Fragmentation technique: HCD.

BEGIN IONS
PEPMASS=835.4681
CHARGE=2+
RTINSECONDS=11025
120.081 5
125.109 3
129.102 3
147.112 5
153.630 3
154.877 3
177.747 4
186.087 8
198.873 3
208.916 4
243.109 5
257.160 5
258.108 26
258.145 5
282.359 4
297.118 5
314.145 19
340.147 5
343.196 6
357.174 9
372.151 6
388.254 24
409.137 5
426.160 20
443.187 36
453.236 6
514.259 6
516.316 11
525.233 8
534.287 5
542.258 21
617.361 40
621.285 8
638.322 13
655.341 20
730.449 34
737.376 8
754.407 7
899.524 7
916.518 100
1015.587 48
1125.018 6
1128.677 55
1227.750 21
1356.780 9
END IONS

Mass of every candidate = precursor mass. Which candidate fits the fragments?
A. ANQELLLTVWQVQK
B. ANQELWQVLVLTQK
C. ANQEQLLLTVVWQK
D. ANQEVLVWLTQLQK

D
Matching the b and y ions to the spectrum gives 6 for A, 6 for B, 6 for C and 16 for D.

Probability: 99%
Labelled peaks: y1 (147.112), y3 (388.254), y4 (516.316), y5 (617.361), y6 (730.449), y7 (916.518), y8 (1015.587), y9 (1128.677), y10 (1227.750), y11 (1356.780), b2 (186.087), b3 (314.145), b4 (443.187), b5 (542.258), b6 (655.341), b7 (754.407), y1-H2O (129.102), y2-H2O (257.160), y2-NH3 (258.145), b3-NH3 (297.118), b4-NH3 (426.160), b5-NH3 (525.233), b6-NH3 (638.322), b7-NH3 (737.376), a5 (514.259), int. NQ (243.109), int. QE (258.108), int. LTQ (343.196), int. QEV (357.174), int. NQE (372.151)